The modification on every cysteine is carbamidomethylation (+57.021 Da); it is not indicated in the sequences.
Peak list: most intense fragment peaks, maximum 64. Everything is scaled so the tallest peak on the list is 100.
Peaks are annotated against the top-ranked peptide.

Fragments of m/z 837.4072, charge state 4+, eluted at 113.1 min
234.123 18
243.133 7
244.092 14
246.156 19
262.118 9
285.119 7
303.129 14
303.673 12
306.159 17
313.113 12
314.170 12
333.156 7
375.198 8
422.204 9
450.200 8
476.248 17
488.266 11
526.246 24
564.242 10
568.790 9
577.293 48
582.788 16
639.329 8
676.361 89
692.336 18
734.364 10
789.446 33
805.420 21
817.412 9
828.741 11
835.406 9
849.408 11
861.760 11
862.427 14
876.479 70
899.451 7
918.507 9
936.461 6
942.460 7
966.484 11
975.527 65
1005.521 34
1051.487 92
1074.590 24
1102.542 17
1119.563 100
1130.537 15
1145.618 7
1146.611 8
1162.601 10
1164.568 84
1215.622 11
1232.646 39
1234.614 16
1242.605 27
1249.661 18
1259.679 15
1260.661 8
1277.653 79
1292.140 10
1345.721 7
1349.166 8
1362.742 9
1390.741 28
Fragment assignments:
ion	m/z
y20++	1119.563
y8	975.527
y9	1074.590
y6	805.420
y5	692.336
y2	306.159
y11	1259.679
b8	862.427
b3	303.129
int AEL	314.170
y26+++	966.484
y8++	488.266
y4	564.242
y7	918.507
a4	422.204
b4	450.200
y24++	1349.166
y10	1145.618
int NFA	333.156
b3-H2O	285.119
Candidate: TSNFAELVCSN(deam)SFRGDSLTNAVGLLKEEMR (very low, 20%) or TSNFAELVCSNSFRGDSLTN(deam)AVGLLKEEMR (very low, 10%) or TSNFAELVCSNSFRGDSLTNAVGLLKEEMR isolated at M+1 (very low, 10%)
Neutral mass: 3345.600 Da

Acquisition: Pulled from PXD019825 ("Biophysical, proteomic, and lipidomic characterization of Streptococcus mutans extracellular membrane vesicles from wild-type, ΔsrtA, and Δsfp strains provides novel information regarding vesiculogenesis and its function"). The sample comes from Streptococcus mutans serotype C. Sample details: material: cytoplasmic membrane; medium: Terleckyj defined medium; genotype: wild type. Proteins were subjected to digestion with trypsin. Instrument of acquisition: Q Exactive HF.